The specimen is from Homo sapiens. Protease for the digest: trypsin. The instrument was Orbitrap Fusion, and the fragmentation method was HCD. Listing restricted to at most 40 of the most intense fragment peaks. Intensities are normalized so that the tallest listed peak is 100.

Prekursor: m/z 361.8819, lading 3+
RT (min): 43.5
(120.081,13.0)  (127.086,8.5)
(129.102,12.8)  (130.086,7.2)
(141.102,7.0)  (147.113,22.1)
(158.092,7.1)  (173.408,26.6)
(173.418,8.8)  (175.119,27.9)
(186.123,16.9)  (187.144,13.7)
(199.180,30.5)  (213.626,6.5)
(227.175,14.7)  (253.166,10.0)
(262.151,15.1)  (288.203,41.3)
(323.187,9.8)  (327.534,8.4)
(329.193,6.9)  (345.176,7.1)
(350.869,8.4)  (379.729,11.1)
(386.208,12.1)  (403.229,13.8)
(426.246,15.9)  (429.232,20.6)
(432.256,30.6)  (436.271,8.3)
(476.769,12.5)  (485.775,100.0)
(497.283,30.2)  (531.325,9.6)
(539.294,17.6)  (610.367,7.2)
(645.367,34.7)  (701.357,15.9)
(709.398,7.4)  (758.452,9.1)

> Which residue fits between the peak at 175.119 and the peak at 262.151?
Gap: 87.032 | Match: serine (S) | Residue mass: 87.032

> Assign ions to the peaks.
y1	175.119
y2	262.151
y4	432.256
y7	701.357
y8^2	429.232
y9^2	485.775
b2	227.175
b7	709.398
y1-NH3	158.092
y9-H2O^2	476.769
b8-NH3^2	403.229
a2	199.180

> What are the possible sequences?
1. ILRGPDGLSR, probability 0.99

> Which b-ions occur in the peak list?
b2 and b7.

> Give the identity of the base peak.
m/z 485.775: y9^2, the last 9 residues (LRGPDGLSR), charge 2+.

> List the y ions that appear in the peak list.
y1, y2, y4, y7, y8 and y9.